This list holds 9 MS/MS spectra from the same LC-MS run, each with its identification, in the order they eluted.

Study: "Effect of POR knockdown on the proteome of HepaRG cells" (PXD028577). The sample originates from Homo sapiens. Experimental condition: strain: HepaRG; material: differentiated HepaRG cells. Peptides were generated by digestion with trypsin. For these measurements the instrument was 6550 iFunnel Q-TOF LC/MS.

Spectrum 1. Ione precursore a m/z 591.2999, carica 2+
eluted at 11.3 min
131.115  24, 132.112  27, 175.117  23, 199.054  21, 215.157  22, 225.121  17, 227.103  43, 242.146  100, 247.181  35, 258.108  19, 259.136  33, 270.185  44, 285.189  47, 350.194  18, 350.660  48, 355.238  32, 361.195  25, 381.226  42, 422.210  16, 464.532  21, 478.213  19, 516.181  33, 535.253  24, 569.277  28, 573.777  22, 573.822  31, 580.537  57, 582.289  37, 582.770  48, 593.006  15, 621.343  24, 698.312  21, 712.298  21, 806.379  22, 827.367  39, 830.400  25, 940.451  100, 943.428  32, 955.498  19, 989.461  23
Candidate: LQLEEEQHR (confidence 0.99)
Assigned peaks: 940.451 y7, 242.146 b2, 827.367 y6, 582.289 p-H2O(2+), 355.238 b3, 569.277 y4, 175.117 y1, 989.461 b8-H2O, 698.312 y5, 225.121 b2-NH3

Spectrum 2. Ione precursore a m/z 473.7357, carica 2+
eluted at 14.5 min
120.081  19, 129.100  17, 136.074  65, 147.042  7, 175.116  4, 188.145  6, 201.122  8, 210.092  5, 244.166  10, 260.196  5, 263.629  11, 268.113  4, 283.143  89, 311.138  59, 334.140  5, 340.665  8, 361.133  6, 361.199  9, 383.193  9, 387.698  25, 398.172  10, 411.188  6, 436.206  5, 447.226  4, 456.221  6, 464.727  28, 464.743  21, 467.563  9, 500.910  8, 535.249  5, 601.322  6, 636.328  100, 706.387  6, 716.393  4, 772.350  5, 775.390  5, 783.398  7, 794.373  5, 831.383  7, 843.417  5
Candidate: FYSISSSR (confidence 0.90)
Assigned peaks: 636.328 y6, 283.143 a2, 136.074 Imm-Y, 311.138 b2, 464.727 p-H2O(2+), 120.081 Imm-F, 398.172 b3, 201.122 internal-SI, 772.350 b7, 436.206 y4, 175.116 y1

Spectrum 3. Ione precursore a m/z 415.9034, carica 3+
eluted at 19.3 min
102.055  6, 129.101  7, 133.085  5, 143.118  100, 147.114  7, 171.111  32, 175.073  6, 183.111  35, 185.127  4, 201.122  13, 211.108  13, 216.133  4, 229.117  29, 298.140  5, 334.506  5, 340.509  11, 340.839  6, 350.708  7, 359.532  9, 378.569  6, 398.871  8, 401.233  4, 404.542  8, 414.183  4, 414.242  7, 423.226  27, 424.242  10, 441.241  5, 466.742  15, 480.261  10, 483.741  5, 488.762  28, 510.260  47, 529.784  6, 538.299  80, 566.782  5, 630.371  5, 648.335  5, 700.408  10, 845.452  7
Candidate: GIVEFASKPAAR (confidence 0.90)
Assigned peaks: 143.118 a2, 538.299 y10(2+), 171.111 b2, 229.117 internal-VE, 488.762 y9(2+), 211.108 internal-VE-H2O, 201.122 internal-VE-CO, 424.242 y8(2+), 700.408 y7, 414.242 y4, 350.708 y7(2+), 102.055 Imm-E, 529.784 y10-NH3(2+), 216.133 internal-SK

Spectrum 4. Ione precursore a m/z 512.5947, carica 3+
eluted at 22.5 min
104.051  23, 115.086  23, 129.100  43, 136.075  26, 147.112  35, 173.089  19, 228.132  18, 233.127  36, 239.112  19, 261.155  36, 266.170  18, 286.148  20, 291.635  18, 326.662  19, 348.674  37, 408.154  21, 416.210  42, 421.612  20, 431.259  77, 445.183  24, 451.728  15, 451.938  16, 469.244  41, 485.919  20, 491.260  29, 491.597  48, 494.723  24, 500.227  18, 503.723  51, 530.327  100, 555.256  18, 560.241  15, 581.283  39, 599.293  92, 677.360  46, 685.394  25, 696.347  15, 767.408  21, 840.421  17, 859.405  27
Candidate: NFHTVPYM(+15.99)VGINK (confidence 0.99)
Assigned peaks: 530.327 y5, 599.293 b5, 431.259 y4, 503.723 b8(2+), 491.597 p-CH4SO(3+) M+1, 677.360 y6, 129.100 y1-H2O, 469.244 y8(2+), 581.283 b5-H2O, 348.674 b6(2+), 261.155 y2, 147.112 y1, 491.260 p-CH4SO(3+), 859.405 b7, 136.075 Imm-Y, 494.723 b8-H2O(2+), 104.051 Imm-M, 408.154 internal-PYM(+15.99), 239.112 internal-HT, 228.132 internal-IN, 500.227 b4, 291.635 b5-NH3(2+), 840.421 y7, 696.347 b6

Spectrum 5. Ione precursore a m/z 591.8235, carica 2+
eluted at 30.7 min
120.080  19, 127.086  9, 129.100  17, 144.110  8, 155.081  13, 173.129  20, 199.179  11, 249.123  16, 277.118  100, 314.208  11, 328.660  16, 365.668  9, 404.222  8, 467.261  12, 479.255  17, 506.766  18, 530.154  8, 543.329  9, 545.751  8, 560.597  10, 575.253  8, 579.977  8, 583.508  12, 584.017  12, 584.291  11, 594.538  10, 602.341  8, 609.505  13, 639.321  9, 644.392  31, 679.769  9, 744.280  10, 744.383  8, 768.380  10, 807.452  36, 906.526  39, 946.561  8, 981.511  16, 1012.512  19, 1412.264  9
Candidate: FEVYPVSLTK (confidence 0.90)
Assigned peaks: 277.118 b2, 906.526 y8, 807.452 y7, 644.392 y6, 120.080 Imm-F, 249.123 a2

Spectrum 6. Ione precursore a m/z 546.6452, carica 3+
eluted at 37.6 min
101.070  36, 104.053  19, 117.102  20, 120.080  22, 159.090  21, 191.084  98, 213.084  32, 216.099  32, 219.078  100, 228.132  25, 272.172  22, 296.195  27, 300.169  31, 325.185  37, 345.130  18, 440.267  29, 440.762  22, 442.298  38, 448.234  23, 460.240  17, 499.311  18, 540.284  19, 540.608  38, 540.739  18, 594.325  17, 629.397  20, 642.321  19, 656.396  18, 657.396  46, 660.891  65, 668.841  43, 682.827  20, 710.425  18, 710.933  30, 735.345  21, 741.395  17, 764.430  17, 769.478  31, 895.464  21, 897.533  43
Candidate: SMVPVQVQLDVPVVK (confidence 0.99)
Assigned peaks: 219.078 b2, 191.084 a2, 660.891 y12(2+), 897.533 y8, 442.298 y4, 325.185 internal-PVQ, 101.070 Imm-Q, 769.478 y7, 440.267 y8-H2O(2+), 296.195 internal-VPV, 228.132 internal-VQ, 440.762 y8-NH3(2+), 104.053 Imm-M, 642.321 b6, 656.396 y6, 710.425 y13(2+), 741.395 b7

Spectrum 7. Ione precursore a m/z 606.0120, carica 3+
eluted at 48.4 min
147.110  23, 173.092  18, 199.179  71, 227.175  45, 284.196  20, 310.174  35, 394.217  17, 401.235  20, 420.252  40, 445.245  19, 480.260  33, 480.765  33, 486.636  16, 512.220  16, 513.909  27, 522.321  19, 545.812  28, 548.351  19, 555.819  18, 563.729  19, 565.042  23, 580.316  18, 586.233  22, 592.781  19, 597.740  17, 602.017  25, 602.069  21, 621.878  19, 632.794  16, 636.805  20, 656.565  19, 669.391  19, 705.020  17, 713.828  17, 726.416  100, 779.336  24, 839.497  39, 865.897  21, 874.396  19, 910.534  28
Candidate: IIGFSTSVTALGFVLYK (confidence 0.99)
Assigned peaks: 726.416 y6, 199.179 a2, 227.175 b2, 420.252 y7(2+), 839.497 y7, 310.174 y2, 910.534 y8, 147.110 y1, 284.196 b3, 522.321 y4, 669.391 y5, 173.092 internal-TA, 555.819 y10(2+)

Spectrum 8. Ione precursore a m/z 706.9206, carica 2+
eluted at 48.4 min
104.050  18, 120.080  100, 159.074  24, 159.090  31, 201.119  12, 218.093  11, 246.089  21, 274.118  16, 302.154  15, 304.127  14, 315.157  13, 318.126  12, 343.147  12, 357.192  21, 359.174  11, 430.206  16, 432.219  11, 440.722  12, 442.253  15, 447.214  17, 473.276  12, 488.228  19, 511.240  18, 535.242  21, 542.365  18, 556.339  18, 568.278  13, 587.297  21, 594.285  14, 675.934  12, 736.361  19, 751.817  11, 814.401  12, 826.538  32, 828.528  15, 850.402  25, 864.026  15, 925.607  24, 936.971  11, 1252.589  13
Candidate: MGLWVTAPIALLK (confidence 0.90)
Assigned peaks: 826.538 y8, 159.090 Imm-W, 925.607 y9, 357.192 internal-GLW, 587.297 b5, 488.228 b4, 104.050 Imm-M, 556.339 y10(2+), 302.154 b3

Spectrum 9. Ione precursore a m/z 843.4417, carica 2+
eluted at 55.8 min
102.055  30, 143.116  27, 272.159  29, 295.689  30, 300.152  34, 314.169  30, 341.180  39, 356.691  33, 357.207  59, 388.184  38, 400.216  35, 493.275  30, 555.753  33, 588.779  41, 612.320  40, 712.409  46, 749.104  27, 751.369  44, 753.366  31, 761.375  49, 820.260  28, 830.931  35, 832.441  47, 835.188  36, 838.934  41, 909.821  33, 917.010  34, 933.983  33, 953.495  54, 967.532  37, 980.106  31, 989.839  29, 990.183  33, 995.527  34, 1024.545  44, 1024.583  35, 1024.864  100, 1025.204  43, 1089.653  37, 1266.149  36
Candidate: TPTKSFAVYAATATEK (confidence 0.90)
Assigned peaks: 953.495 y9, 761.375 b15-H2O(2+), 832.441 b8, 1024.545 y10, 967.532 a9, 300.152 b3, 995.527 b9, 102.055 Imm-E, 272.159 a3